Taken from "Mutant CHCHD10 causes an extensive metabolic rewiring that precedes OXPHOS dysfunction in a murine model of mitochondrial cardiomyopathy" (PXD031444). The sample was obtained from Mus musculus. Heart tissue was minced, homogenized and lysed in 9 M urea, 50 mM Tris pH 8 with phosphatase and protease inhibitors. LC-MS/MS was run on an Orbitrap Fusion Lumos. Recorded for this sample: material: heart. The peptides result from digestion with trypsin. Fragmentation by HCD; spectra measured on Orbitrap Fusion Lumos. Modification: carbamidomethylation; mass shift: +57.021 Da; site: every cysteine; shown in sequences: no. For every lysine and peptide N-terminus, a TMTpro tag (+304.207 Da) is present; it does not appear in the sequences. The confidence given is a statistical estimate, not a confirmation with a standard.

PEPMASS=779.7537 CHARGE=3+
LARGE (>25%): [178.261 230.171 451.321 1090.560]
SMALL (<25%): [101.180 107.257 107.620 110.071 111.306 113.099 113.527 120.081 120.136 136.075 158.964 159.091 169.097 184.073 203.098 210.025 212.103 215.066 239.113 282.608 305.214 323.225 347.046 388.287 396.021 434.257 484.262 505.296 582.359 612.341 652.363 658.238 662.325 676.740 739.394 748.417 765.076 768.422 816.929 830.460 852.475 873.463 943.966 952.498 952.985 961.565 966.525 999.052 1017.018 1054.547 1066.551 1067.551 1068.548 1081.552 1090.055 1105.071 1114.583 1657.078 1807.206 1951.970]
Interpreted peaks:
* 451.321 = y1 +K
* 582.359 = y2 +M
* 768.422 = y4 +GE
* 966.525 = y6 +PT
* 612.341 = y8^2 +RT
* 952.498 = y14^2
* 434.257 = b1 +E
* 505.296 = b2 +A
* 652.363 = b3 +F
* 739.394 = b4 +S
* 852.475 = b5 +L
* 1114.583 = b7 +FD
* 943.966 = b14^2
* 120.081 = Imm-F
* 305.214 = whole tag
Proposed sequence: EAFSLFDRTPTGEMK
Assignment confidence: confident
Could also be: none
Modifications: only the fixed ones | Elemental formula: C92[13C]14H167N21[15N]4O31S | Theoretical neutral mass: 2336.2332 Da | Explained intensity: 25% | Bond coverage: 10 of 14 | Organism: Mus musculus | Neutral mass: 2336.239 Da | Residues whose order the peaks leave open: F6-D7, R8-T9, P10-T11, G12-E13